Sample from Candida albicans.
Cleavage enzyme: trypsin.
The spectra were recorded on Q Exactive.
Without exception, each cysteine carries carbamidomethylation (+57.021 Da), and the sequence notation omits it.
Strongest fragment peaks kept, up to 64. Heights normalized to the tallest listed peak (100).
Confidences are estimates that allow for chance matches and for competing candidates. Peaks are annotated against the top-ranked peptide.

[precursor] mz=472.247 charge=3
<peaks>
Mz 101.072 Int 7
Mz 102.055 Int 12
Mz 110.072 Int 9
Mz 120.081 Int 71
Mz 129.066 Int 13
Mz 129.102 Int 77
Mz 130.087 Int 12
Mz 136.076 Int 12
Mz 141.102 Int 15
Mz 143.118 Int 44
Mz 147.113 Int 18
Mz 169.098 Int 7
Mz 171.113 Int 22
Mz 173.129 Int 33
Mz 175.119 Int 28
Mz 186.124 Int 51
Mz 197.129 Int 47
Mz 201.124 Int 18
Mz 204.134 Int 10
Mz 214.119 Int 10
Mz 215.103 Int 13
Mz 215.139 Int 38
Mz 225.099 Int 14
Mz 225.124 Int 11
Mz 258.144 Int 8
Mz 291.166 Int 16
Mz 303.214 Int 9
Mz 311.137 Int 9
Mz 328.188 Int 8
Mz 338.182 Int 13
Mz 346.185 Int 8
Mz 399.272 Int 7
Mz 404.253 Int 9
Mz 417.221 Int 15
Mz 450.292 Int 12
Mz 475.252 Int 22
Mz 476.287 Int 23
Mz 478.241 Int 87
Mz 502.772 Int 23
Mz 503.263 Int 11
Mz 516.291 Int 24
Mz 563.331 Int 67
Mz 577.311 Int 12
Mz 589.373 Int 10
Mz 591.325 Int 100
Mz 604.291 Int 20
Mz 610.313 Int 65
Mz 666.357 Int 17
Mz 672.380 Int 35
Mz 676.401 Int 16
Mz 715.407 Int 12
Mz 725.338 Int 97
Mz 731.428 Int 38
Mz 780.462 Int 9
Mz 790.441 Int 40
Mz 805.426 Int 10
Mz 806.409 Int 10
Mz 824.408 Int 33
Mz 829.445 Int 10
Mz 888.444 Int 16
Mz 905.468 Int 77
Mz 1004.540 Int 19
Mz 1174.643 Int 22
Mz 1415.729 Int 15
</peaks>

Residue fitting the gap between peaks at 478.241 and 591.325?
The observed gap, 113.084, agrees with the residue mass of leucine or isoleucine (L/I), 113.084.

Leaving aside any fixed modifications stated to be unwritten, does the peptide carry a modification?
No.

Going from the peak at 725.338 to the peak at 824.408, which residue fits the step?
Delta = 99.070; match: valine (V) (residue mass 99.068).

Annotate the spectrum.
175.119 = y_1, 303.214 = y_2, 610.313 = y_4, 725.338 = y_5, 824.408 = y_6, 478.241 = b_4, 591.325 = b_5, 805.426 = b_7, 672.380 = b_6-H2O, 563.331 = a_5, 328.188 = int(IVD), 120.081 = F immonium, 136.076 = Y immonium

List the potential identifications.
RYTGIVDCFKR
Reliability: 0.99
Runners-up: n/a

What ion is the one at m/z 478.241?
The peak at m/z 478.241 comes from b_4, that is, the first 4 residues (RYTG), charge 1+.

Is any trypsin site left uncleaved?
2, located after R1 and K10.

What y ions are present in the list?
y1, y2, y4, y5 and y6.

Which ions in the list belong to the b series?
b4, b5 and b7.